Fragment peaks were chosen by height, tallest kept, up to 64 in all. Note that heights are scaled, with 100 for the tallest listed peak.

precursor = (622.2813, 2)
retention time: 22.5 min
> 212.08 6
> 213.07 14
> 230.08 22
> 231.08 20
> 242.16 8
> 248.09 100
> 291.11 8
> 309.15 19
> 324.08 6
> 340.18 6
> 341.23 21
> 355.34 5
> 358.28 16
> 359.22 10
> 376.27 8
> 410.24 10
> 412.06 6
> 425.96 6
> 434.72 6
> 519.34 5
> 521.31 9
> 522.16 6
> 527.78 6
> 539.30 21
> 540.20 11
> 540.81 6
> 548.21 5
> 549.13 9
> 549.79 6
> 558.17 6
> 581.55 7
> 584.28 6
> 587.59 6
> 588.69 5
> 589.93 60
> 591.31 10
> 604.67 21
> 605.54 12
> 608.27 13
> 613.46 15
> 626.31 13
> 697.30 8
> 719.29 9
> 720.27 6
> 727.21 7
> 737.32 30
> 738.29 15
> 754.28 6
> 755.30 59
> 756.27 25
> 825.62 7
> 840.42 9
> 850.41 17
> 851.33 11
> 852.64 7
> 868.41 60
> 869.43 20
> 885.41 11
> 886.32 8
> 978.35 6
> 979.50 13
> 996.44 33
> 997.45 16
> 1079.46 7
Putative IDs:
  NGHTESELQTQ - 99%
Monoisotopic mass: 1242.5477 Da; Precursor error: +0.3 ppm; Matched intensity: 58%; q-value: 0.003; Precursor neutral mass: 1242.548 Da; Cleavage: one end was not made by the enzyme; Stretches of unproven order: N1-H3, T10-Q11
Fragment annotation: 230.08 y2-H2O; 248.09 y2; 291.11 b3-H2O; 309.15 b3; 358.28 y3-H2O; 376.27 y3; 410.24 b4; 521.31 b5-H2O; 539.30 b5; 608.27 b6-H2O; 613.46 precursor-H2O++; 626.31 b6; 737.32 b7-H2O; 755.30 b7; 756.27 b7 13C; 840.42 a8; 850.41 b8-H2O; 868.41 b8; 869.43 b8 13C; 978.35 b9-H2O; 979.50 b9-NH3; 996.44 b9; 997.45 b9 13C; 1079.46 b10-H2O

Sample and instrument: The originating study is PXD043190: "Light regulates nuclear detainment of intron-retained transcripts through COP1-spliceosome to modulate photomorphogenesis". The material is from Arabidopsis thaliana. Sample details: genotype: DCS6 overexpression (YFP tag); treatment: immunoprecipitation bait DCS6 (YFP tag). For digestion, trypsin was used. Instrument: Orbitrap Fusion, HCD. The fragment scans are low resolution (about ±0.5 m/z).